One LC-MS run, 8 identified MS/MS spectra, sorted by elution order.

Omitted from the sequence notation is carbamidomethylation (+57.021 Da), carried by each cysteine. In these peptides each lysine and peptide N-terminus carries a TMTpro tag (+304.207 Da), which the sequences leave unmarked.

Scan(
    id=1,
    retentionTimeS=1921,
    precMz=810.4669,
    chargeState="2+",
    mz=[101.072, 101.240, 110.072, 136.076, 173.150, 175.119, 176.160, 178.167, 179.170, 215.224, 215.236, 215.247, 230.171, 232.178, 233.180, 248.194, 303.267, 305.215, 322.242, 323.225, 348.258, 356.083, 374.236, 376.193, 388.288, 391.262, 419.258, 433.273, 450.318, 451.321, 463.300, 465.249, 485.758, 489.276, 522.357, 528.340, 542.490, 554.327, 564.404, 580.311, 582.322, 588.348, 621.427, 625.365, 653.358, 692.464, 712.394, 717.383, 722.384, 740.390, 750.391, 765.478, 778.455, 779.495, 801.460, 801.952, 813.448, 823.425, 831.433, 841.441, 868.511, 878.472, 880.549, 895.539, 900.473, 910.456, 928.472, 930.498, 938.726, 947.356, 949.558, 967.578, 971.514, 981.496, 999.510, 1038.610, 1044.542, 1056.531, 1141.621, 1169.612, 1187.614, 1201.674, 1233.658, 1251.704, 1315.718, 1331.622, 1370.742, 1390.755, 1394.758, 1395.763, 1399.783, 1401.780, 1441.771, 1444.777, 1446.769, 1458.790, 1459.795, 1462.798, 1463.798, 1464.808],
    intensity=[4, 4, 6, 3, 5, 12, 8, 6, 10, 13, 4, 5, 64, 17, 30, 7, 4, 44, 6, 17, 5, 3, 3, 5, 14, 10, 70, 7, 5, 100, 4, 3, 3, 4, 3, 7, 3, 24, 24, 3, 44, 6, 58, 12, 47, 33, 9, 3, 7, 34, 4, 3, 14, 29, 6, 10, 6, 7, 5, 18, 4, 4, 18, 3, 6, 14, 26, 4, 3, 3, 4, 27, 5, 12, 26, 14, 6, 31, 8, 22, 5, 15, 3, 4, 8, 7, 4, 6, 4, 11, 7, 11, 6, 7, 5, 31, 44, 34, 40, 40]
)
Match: NYASTSAGLK
Estimated probability: 0.99
Precursor error: +1.0 ppm
Bonds covered: 9 of 9
Protein: BRISC complex subunit Abraxas 2 (ABRAXAS2, Q15018)
Peak annotations: 136.076 Y immonium, 305.215 whole tag, 391.262 a1, 419.258 b1, 451.321 y1, 554.327 a2, 564.404 y2, 582.322 b2, 621.427 y3, 625.365 a3, 653.358 b3, 692.464 y4, 712.394 a4, 722.384 b4-H2O, 740.390 b4, 779.495 y5, 801.460 precursor-H2O^2, 801.952 precursor-NH3^2, 813.448 a5, 823.425 b5-H2O, 841.441 b5, 880.549 y6, 900.473 a6, 910.456 b6-H2O, 928.472 b6, 949.558 y7-H2O, 967.578 y7, 971.514 a7, 981.496 b7-H2O, 999.510 b7, 1038.610 y8, 1056.531 b8, 1141.621 a9, 1169.612 b9, 1201.674 y9

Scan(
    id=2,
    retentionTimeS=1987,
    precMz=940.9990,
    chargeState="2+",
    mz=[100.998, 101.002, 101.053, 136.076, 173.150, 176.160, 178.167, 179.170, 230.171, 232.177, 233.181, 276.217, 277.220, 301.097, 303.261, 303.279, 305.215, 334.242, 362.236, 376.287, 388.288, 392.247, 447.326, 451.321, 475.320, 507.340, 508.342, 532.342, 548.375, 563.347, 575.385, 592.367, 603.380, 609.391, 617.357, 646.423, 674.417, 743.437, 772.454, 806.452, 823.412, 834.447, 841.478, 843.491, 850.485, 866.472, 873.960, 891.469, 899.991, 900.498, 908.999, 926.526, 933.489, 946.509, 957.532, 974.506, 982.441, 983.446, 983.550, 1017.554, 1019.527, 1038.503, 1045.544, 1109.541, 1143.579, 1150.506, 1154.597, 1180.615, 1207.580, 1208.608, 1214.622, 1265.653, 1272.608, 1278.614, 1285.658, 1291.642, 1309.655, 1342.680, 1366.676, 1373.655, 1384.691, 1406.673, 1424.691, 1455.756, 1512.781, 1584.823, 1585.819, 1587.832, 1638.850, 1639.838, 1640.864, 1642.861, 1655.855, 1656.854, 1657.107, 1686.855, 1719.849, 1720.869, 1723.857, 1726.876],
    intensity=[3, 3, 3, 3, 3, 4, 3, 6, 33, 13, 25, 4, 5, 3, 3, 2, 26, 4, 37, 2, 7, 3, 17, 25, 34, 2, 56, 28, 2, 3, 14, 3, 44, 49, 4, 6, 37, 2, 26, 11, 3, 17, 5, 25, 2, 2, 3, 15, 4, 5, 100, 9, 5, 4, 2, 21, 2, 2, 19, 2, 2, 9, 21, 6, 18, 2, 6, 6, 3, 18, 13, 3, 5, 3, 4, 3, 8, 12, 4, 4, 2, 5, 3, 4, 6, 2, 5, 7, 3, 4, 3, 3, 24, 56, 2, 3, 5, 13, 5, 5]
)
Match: GLGAACGM(+15.99)AYTGK
Estimated probability: 0.99
Precursor error: +2.8 ppm
Bonds covered: 12 of 12
Protein: Transketolase (TKT, P29401)
Peak annotations: 136.076 Y immonium, 305.215 whole tag, 334.242 a1, 362.236 b1, 447.326 a2, 451.321 y1, 475.320 b2, 508.342 y2, 532.342 b3, 575.385 a4, 592.367 y3-NH3, 603.380 b4, 609.391 y3, 646.423 a5, 674.417 b5, 772.454 y4, 806.452 a6, 834.447 b6, 843.491 y5, 891.469 b7, 908.999 precursor-CH4SO^2, 926.526 y6-CH4SO, 974.506 b8-CH4SO, 983.550 y7-CH4SO, 1038.503 b8, 1045.544 b9-CH4SO, 1109.541 b9, 1143.579 y8-CH4SO, 1207.580 y8, 1208.608 b10-CH4SO, 1214.622 y9-CH4SO, 1272.608 b10, 1278.614 y9, 1285.658 y10-CH4SO, 1309.655 b11-CH4SO, 1342.680 y11-CH4SO, 1366.676 b12-CH4SO, 1373.655 b11, 1406.673 y11, 1455.756 y12-CH4SO

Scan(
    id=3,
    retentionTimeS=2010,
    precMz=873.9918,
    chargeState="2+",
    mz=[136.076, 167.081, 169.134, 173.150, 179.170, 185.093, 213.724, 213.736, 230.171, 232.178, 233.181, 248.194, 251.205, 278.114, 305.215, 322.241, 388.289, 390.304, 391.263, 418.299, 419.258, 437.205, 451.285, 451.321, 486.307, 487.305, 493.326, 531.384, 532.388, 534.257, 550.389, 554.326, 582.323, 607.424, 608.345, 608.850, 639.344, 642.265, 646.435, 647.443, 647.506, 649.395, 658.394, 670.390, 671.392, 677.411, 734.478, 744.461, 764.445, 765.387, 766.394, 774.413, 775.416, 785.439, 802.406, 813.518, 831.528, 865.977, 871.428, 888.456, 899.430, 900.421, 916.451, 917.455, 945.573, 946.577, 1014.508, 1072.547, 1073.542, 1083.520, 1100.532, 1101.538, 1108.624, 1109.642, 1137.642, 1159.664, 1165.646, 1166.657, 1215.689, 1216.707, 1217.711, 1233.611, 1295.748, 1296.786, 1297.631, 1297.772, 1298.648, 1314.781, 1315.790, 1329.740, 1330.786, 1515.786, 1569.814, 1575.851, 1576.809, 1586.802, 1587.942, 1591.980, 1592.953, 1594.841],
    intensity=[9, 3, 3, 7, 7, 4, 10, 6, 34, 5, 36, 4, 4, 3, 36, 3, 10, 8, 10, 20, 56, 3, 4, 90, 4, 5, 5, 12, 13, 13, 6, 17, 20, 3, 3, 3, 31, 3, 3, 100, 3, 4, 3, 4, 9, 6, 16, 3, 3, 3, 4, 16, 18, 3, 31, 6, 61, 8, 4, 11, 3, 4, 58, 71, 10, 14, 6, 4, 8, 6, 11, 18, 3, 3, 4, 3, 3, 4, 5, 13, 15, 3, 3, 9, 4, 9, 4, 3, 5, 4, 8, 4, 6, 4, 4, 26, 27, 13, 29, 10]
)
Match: NYGYNPSPVK
Estimated probability: 0.99
Precursor error: +5.3 ppm
Bonds covered: 9 of 9
Protein: Histone-lysine N-methyltransferase SETDB1 (SETDB1, Q15047)
Peak annotations: 136.076 Y immonium, 167.081 int PS-H2O, 185.093 int PS, 278.114 int YN, 305.215 whole tag, 391.263 a1, 419.258 b1, 451.321 y1, 550.389 y2, 554.326 a2, 582.323 b2, 639.344 b3, 647.443 y3, 734.478 y4, 774.413 a4, 802.406 b4, 813.518 y5-H2O, 831.528 y5, 888.456 a5, 899.430 b5-NH3, 916.451 b5, 945.573 y6, 1072.547 a7, 1100.532 b7, 1108.624 y7, 1165.646 y8

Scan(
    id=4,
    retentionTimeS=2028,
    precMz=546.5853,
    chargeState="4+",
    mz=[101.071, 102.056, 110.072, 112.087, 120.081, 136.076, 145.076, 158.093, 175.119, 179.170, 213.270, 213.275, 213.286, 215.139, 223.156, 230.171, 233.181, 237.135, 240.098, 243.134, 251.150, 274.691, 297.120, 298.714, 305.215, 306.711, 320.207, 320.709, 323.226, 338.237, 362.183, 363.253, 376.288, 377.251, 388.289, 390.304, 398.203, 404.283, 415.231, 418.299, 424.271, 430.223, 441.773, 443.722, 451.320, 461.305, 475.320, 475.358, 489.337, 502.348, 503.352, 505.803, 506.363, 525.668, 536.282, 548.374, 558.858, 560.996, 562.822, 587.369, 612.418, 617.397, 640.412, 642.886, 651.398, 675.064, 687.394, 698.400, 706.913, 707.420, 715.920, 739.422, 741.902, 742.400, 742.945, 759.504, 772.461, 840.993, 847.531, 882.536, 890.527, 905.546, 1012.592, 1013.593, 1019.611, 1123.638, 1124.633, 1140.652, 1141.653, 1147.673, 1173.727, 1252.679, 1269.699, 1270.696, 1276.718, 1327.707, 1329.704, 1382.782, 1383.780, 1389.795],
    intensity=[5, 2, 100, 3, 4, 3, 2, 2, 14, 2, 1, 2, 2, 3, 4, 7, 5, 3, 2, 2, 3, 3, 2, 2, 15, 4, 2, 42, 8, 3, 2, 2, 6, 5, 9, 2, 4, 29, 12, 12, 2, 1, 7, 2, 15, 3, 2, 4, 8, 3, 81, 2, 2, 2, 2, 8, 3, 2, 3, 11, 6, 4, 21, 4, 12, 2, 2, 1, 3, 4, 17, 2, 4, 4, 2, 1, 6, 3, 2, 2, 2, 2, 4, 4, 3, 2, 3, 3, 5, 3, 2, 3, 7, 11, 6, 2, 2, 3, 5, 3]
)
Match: VVHIEQGGLVKPE(+14.02)R
Estimated probability: 0.90
Precursor error: +1.7 ppm
Bonds covered: 11 of 13
Protein: Heat shock factor protein 1 (HSF1, Q00613)
Peak annotations: 101.071 Q immonium, 102.056 E immonium, 110.072 H immonium, 112.087 R-NH3 immonium, 158.093 y1-NH3, 175.119 y1, 215.139 int IE-CO, 223.156 int HI-CO, 237.135 int VH, 243.134 int IE, 251.150 int HI, 305.215 whole tag, 320.709 b3^2, 376.288 a1, 377.251 b4^2, 398.203 y3-NH3, 404.283 b1, 415.231 y3, 424.271 y4^2, 441.773 b5^2, 475.358 a2, 503.352 b2, 505.803 b6^2, 558.858 y7^2, 560.996 y12^3, 562.822 b8^2, 587.369 y8^2, 612.418 a3, 640.412 b3, 642.886 y9-NH3^2, 651.398 y9^2, 706.913 y10-H2O^2, 707.420 y10-H2O^2 13C, 715.920 y10^2, 772.461 y11^2, 840.993 y12^2, 847.531 y4, 882.536 b5, 890.527 y13^2, 1124.633 b8, 1173.727 y8

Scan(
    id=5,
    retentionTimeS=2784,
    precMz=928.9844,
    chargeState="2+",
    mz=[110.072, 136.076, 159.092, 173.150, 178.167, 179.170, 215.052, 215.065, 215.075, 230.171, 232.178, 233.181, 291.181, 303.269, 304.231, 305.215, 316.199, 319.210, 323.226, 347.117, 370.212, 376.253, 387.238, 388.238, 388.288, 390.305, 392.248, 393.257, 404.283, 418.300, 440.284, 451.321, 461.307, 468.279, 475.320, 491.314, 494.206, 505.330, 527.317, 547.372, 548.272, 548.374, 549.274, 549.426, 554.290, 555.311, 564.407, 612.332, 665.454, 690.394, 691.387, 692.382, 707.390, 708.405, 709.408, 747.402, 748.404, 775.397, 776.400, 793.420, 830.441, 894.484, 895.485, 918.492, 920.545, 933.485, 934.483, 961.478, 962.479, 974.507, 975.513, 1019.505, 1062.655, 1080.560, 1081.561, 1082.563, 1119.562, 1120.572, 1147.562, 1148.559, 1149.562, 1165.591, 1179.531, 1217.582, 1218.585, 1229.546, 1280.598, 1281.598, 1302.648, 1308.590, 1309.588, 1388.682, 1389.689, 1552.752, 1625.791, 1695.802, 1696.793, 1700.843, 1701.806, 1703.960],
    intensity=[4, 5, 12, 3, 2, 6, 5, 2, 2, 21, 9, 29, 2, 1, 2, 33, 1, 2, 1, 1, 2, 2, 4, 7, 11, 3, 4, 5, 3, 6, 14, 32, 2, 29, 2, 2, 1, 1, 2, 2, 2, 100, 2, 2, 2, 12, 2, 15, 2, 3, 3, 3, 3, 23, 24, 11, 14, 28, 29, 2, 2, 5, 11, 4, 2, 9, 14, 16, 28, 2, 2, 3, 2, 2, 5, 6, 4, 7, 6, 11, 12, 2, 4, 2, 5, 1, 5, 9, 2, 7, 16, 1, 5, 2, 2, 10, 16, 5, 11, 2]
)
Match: YSGYWWCPK as its M+2 isotope
Estimated probability: 0.99
Bonds covered: 8 of 8
Protein: Dipeptidyl peptidase 8 (DPP8, Q6V1X1)
Peak annotations: 136.076 Y immonium, 159.092 W immonium, 305.215 whole tag, 440.284 a1, 451.321 y1, 468.279 b1, 494.206 int SGYW, 527.317 a2, 548.374 y2, 555.311 b2, 612.332 b3, 690.394 y3-H2O, 708.405 y3, 709.408 y3 13C, 747.402 a4, 748.404 a4 13C, 775.397 b4, 776.400 b4 13C, 894.484 y4, 895.485 y4 13C, 933.485 a5, 934.483 a5 13C, 961.478 b5, 962.479 b5 13C, 1080.560 y5, 1081.561 y5 13C, 1082.563 y5 13C2, 1119.562 a6, 1120.572 a6 13C, 1147.562 b6, 1148.559 b6 13C, 1149.562 b6 13C2

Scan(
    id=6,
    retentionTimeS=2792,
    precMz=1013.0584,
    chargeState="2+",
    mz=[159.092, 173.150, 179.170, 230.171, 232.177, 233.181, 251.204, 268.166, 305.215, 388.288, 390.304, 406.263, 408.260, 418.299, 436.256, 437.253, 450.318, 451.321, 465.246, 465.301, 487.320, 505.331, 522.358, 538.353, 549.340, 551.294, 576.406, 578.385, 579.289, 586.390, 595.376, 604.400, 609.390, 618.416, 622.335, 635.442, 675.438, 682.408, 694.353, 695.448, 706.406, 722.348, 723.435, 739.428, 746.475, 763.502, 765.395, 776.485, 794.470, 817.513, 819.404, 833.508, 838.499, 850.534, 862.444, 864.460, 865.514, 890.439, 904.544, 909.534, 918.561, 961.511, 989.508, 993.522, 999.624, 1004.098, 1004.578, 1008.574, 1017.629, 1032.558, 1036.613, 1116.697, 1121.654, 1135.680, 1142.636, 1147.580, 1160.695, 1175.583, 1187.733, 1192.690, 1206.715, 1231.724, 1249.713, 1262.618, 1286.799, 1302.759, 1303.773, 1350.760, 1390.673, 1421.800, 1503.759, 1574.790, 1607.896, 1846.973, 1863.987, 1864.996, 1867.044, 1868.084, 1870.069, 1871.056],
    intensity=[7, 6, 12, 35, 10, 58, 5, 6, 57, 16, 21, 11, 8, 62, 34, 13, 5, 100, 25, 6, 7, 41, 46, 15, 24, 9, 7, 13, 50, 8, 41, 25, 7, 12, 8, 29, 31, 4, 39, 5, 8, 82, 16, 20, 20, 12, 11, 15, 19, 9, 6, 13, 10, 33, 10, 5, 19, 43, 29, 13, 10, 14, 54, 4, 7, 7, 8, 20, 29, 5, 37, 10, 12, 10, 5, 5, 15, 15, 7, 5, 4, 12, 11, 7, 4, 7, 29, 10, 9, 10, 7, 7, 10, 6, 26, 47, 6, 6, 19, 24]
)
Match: CNE(+14.02)PAVWSQLAK
Estimated probability: 0.90
Precursor error: +0.6 ppm
Bonds covered: 11 of 11
Protein: Clathrin heavy chain 1 (CLTC, Q00610)
Peak annotations: 159.092 W immonium, 268.166 int PAV, 305.215 whole tag, 437.253 a1, 451.321 y1, 465.246 b1, 505.331 y2-NH3, 522.358 y2, 551.294 a2, 579.289 b2, 618.416 y3-NH3, 635.442 y3, 694.353 a3, 722.348 b3, 746.475 y4-NH3, 763.502 y4, 819.404 b4, 833.508 y5-NH3, 850.534 y5, 862.444 a5, 890.439 b5, 961.511 a6, 989.508 b6, 1036.613 y6, 1135.680 y7, 1175.583 b7, 1206.715 y8, 1262.618 b8, 1303.773 y9, 1390.673 b9, 1503.759 b10, 1574.790 b11

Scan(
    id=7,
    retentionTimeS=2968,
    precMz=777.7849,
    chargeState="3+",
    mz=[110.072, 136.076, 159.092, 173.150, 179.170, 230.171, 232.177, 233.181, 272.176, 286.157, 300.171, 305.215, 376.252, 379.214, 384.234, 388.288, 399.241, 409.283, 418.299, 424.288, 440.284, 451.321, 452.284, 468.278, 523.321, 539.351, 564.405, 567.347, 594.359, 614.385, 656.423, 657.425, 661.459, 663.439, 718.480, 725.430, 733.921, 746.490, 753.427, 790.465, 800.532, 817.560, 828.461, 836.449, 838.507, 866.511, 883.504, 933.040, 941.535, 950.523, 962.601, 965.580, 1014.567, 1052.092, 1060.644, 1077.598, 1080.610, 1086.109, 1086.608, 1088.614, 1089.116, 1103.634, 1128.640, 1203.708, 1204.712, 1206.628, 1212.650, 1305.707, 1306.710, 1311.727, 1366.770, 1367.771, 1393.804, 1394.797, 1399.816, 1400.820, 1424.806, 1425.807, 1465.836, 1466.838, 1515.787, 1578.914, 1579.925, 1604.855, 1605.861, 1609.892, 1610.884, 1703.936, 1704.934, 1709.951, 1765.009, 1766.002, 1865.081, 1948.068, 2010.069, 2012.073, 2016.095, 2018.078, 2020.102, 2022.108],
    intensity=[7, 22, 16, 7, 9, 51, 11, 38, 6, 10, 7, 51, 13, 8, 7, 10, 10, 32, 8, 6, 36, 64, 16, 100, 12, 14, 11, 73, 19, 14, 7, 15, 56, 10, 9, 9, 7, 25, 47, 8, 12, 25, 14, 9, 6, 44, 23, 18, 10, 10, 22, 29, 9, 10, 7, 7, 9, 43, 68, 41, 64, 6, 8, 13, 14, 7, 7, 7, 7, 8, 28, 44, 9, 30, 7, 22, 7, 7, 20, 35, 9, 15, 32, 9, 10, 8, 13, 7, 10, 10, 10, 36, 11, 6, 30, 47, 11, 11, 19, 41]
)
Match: YVWLVYE(+14.02)QDRPLK
Estimated probability: 0.85
Precursor error: +1.9 ppm
Bonds covered: 11 of 12
Protein: Phosphatidylethanolamine-binding protein 1 (PEBP1, P30086)
Peak annotations: 136.076 Y immonium, 159.092 W immonium, 305.215 whole tag, 399.241 int VWL, 409.283 y4^2, 440.284 a1, 451.321 y1, 468.278 b1, 539.351 a2, 564.405 y2, 567.347 b2, 661.459 y3, 725.430 a3, 753.427 b3, 800.532 y4-NH3, 817.560 y4, 866.511 b4, 965.580 b5, 1060.644 y6, 1128.640 b6, 1203.708 y7, 1204.712 y7 13C, 1366.770 y8, 1367.771 y8 13C, 1465.836 y9, 1466.838 y9 13C, 1578.914 y10, 1765.009 y11

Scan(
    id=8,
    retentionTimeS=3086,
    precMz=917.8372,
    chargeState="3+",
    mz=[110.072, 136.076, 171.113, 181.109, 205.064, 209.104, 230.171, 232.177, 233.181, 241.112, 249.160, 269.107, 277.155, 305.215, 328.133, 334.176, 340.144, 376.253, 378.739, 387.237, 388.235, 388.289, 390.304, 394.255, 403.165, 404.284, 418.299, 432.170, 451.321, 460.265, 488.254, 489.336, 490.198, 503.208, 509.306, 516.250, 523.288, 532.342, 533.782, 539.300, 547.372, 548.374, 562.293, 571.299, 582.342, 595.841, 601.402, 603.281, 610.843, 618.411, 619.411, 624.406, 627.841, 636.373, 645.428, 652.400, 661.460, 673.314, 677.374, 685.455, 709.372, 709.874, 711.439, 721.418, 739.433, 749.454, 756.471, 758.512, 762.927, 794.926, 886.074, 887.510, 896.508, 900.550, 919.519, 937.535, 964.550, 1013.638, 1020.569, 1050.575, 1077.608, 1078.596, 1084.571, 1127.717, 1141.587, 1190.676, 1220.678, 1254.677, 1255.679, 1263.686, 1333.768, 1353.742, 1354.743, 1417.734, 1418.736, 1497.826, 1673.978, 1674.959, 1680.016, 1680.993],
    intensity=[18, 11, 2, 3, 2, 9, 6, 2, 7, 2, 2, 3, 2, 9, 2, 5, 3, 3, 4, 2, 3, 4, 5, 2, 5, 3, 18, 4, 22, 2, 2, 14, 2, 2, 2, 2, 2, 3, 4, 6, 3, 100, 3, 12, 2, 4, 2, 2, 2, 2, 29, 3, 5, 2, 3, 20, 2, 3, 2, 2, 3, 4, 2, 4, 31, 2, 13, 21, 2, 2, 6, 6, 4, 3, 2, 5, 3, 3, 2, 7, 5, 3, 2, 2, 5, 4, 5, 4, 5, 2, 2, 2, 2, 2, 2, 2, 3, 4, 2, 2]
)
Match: LAYSPTM(+15.99)GLYLGIYMHAPK as its M+1 isotope
Estimated probability: 0.99
Bonds covered: 16 of 18
Protein: Nuclear pore complex protein Nup160 (NUP160, Q12769)
Peak annotations: 110.072 H immonium, 136.076 Y immonium, 171.113 int GL, 181.109 int HA-CO, 205.064 int M(+15.99)G, 209.104 int HA, 241.112 int MH-CO, 249.160 int LY-CO, 269.107 int MH, 277.155 int LY, 305.215 whole tag, 334.176 int GLY, 340.144 int MHA, 378.739 y4^2, 390.304 a1, 403.165 int PTM(+15.99)G, 418.299 b1, 432.170 int YMH, 451.321 y1, 489.336 b2, 503.208 int YMHA, 516.250 int PTM(+15.99)GL, 548.374 y2, 601.402 y3-H2O, 610.843 y8^2, 619.411 y3, 624.406 a3, 652.400 b3, 711.439 a4, 721.418 b4-H2O, 739.433 b4, 756.471 y4, 887.510 y5, 919.519 b6-H2O, 937.535 b6, 1020.569 b7-CH4SO, 1050.575 y6, 1084.571 b7, 1141.587 b8, 1190.676 b9-CH4SO, 1220.678 y8, 1254.677 b9, 1255.679 b9 13C, 1333.768 y9, 1353.742 b10-CH4SO, 1354.743 b10-CH4SO 13C, 1417.734 b10, 1418.736 b10 13C

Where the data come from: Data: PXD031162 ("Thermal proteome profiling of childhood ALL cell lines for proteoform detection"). The sample analysed here came from Homo sapiens. The proteins were cleaved with trypsin. Run on Q Exactive HF, fragmented with HCD.